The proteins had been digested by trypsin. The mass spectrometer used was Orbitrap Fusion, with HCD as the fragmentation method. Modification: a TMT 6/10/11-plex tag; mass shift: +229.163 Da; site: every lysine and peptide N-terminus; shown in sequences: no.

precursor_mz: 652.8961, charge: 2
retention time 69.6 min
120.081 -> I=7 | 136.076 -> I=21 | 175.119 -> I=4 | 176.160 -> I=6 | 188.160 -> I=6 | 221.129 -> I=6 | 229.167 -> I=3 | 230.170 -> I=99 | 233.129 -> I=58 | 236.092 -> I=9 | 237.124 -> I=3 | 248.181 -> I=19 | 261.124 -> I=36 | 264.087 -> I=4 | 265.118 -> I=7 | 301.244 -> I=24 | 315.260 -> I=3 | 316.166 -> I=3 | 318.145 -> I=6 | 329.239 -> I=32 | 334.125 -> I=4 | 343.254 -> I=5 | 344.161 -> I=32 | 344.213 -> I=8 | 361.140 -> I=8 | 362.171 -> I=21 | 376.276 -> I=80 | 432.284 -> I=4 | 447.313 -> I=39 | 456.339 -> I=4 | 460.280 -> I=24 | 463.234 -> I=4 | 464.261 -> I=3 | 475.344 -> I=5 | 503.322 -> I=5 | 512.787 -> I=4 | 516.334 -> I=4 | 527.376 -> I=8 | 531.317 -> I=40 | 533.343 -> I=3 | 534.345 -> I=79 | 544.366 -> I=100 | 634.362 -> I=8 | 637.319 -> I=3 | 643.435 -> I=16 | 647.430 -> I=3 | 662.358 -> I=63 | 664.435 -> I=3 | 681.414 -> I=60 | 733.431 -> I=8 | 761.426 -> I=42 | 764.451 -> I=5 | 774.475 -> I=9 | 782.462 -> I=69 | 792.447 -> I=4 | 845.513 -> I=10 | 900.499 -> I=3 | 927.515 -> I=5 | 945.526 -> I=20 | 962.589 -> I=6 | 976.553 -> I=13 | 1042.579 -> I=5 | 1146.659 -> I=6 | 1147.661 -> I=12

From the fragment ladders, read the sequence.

With m/z 652.8961 and charge 2+, the precursor has a neutral mass of 1303.778 Da.

Take water plus a proton (19.018) as the start and read the y series from the C-terminus:
y1 376.276: +357.258 = K(+229.16)
y2 447.313: +71.037 = A
y3 544.366: +97.053 = P
y4 643.435: +99.069 = V
y5 774.475: +131.040 = M
y6 845.513: +71.038 = A
y7 976.553: +131.040 = M
From the end of the y ladder to the whole peptide (MH+): 328.23 = V with the terminal +229.16

In the b series, reading runs from the N-terminus and begins at a proton (1.007):
b1 329.239: +328.232 = V with the terminal +229.16
b2 460.280: +131.041 = M
b3 531.317: +71.037 = A
b4 662.358: +131.041 = M
b5 761.426: +99.068 = V
Beyond the last b ion, up to the whole peptide (MH+, less water): 525.35 = an unassigned stretch

For the matched peptide, VMAMVPAK, the calculated mass is 1303.776 Da.

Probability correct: 99%
Ion assignments: 230.17 is whole tag, 301.24 is a1, 329.24 is b1, 334.13 is int(MAM), 376.28 is y1, 432.28 is a2, 447.31 is y2, 460.28 is b2, 503.32 is a3, 531.32 is b3, 544.37 is y3, 634.36 is a4, 643.44 is y4, 662.36 is b4, 733.43 is a5, 761.43 is b5, 774.48 is y5, 845.51 is y6, 976.55 is y7